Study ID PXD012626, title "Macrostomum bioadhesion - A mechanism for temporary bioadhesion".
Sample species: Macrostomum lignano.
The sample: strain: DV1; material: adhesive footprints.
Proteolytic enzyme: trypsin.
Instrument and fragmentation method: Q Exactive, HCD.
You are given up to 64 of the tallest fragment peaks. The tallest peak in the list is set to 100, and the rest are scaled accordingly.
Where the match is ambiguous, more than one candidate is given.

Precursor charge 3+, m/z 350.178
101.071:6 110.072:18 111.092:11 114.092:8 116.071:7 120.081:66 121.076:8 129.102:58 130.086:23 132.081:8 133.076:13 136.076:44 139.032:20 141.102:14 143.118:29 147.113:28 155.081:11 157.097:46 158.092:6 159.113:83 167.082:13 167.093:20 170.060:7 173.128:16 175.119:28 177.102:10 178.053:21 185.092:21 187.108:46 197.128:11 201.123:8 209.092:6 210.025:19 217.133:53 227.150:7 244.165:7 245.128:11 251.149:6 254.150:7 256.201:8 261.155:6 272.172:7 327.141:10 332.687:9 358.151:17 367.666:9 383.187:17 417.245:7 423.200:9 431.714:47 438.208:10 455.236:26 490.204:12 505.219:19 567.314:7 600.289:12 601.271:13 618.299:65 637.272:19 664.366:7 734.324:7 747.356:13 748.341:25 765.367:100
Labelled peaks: 110.07 (imm. H) | 120.08 (imm. F) | 129.10 (y1-H2O+) | 130.09 (y1-NH3+) | 136.08 (imm. Y) | 147.11 (y1+) | 157.10 (int SP-CO) | 159.11 (a2+) | 167.08 (int SP-H2O) | 185.09 (int SP) | 187.11 (b2+) | 217.13 (int PF-CO) | 245.13 (int PF) | 261.16 (y2+) | 358.15 (int YH(+57.02)) | 383.19 (y5++) | 423.20 (y6-NH3++) | 431.71 (y6++) | 438.21 (y3-NH3+) | 455.24 (y3+) | 505.22 (int FYH(+57.02)) | 600.29 (y4-H2O+) | 601.27 (y4-NH3+) | 618.30 (y4+) | 748.34 (y5-NH3+) | 765.37 (y5+)
Proposed peptide: VSPFYH(+57.02)NK
Confidence: strong, 90%
PTMs: carbamidomethylation on H6 | Chemical formula: C49H69N13O13 | Share of listed intensity explained: 67% | Cleavages seen: 6 of 7 | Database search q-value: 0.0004